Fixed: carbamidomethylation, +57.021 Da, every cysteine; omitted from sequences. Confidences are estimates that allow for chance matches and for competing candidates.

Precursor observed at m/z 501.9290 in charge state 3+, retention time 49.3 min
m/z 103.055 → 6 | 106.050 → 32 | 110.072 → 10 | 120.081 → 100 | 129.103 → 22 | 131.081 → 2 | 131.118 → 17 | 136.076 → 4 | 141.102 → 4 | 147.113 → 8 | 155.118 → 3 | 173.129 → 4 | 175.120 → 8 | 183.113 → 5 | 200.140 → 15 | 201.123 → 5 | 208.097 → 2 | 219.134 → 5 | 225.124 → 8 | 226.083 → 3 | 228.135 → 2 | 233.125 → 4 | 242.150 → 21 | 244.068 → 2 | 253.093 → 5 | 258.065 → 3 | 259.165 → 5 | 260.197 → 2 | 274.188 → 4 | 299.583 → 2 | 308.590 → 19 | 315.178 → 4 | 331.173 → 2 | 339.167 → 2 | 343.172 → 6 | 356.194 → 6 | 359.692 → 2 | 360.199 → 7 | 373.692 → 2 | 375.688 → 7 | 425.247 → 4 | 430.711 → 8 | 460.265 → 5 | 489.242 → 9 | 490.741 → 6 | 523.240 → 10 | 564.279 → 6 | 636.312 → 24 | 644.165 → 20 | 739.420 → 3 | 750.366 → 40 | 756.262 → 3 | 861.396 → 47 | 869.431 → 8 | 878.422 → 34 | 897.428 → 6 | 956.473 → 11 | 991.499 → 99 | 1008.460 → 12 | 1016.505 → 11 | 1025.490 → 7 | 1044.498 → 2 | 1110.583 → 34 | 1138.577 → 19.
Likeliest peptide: IQNINRHDFFLS (very strong, 99%)
Matched intensity: 44%
Cleavages seen: 7 of 11
Source protein: Nucleoside hydrolase (FUT82_09765, A0A0B7GSZ1)
Precursor neutral mass: 1502.765 Da
Fragment ions: 106.050 [y1] | 219.134 [y2] | 242.150 [b2] | 356.194 [b3] | 739.420 [b6] | 991.499 [b8] | 1138.577 [b9] | 201.123 [y2-H2O] | 225.124 [b2-NH3] | 339.167 [b3-NH3] | 1110.583 [a9] | 523.240 [internal-NRHD] | 110.072 [immonium H] | 120.081 [immonium F]

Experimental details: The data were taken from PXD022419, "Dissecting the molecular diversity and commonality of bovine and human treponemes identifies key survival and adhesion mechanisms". Sample conditions: material: cell pellet. The protease used was trypsin. For these measurements the instrument was Q Exactive.